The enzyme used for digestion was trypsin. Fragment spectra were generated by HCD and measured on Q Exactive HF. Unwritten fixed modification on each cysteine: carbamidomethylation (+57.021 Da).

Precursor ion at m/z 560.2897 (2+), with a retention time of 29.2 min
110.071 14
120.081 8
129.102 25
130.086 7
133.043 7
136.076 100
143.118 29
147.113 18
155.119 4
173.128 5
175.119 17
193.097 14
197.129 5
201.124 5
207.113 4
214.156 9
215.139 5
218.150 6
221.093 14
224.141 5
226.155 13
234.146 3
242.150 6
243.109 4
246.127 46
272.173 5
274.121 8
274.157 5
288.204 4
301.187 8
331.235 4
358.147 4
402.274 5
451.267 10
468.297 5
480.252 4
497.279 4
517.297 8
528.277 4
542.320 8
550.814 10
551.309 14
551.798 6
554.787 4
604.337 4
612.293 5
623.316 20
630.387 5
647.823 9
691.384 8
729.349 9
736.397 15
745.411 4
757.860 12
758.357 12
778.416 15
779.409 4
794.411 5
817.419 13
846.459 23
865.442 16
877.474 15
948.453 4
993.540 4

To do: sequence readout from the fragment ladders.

The precursor ion at m/z 560.2897 carries charge 2+, so its neutral mass is 1118.565 Da.

y fragments, read from the C-terminus, starting with one water and one proton (19.018):
y1 147.113: +128.095 = K
y2 218.150: +71.037 = A
y3 331.235: +113.085 = L/I
y4 402.274: +71.039 = A
y5 517.297: +115.023 = maybe D
y6 630.387: +113.090 = L/I
y7 745.411: +115.024 = D
y8 846.459: +101.048 = T
Spacing between the final y ion and MH+: 273.11 = possibly C(+57.02) + L/I, or S + W

Reading, N- to C-terminus: <273.11>TDL<115.023>ALAK (unresolved stretches are given as masses). L = Leu or Ile.

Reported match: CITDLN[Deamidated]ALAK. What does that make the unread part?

- C[Carbamidomethyl]I: calculated 273.115, observed 273.11
- N[Deamidated]: calculated 115.027, observed 115.023
Calculated mass 1118.564 Da; observed 1118.565 Da.

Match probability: 0.99
Matched peaks: 246.127 (a2), 129.102 (y1-18), 846.459 (y8), 147.113 (y1), 274.121 (b2), 517.297 (y5), 133.043 (a1), 130.086 (y1-17), 218.150 (y2), 201.124 (y2-17), 402.274 (y4), 630.387 (y6), 745.411 (y7), 331.235 (y3)